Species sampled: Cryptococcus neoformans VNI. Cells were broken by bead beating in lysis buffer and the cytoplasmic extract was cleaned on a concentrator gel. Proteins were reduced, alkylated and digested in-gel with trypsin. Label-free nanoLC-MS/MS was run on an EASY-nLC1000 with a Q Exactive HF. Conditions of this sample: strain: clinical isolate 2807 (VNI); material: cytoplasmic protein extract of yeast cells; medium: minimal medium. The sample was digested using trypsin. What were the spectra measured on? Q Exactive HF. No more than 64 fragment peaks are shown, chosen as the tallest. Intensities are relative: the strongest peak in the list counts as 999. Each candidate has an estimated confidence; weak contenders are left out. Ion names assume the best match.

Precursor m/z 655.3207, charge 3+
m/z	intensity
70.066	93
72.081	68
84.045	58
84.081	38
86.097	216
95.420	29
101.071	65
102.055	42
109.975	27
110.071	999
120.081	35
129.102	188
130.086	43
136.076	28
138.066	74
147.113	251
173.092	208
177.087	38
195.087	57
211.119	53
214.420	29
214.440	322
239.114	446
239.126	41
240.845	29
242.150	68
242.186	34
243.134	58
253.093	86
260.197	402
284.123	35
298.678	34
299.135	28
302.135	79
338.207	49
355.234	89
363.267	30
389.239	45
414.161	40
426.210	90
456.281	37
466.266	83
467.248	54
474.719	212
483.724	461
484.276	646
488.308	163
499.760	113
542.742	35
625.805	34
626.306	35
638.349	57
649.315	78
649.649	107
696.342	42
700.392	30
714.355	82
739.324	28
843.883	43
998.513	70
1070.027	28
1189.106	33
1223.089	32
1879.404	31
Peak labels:
- immonium P, 70.066
- immonium V, 72.081
- immonium E-18, 84.045
- immonium K-17, 84.081
- immonium L/I, 86.097
- immonium Q, 101.071
- immonium E, 102.055
- immonium H, 110.071
- immonium F, 120.081
- y1-18, 129.102
- y1-17, 130.086
- y1, 147.113
- a2, 211.119
- b2, 239.114
- y2-18, 242.186
- int(EL), 243.134
- int(HD), 253.093
- y2, 260.197
- int(PNS), 299.135
- y3, 389.239
- int(DPNS), 414.161
- b7^2, 426.210
- b8-18^2, 474.719
- b8^2, 483.724
- y4, 488.308
- y9^2, 499.760
- y11^2, 625.805
- y11^2+i, 626.306
- prec-18^3, 649.315
- prec-17^3, 649.649
- b6-18, 696.342
- y6, 700.392
- b6, 714.355
- b15-18^2, 843.883
- y9, 998.513
Ranked matches:
1) HTLSFQHDPNSPDVELK (secure)
Chemical formula: C86H130N24O29; Theoretical neutral mass: 1962.9436 Da; Explained intensity: 68%; Protein: Succinate dehydrogenase [ubiquinone] flavoprotein subunit, mitochondrial (CNAG_04189, J9VU59); Position in protein: 597-613; Organism: Cryptococcus neoformans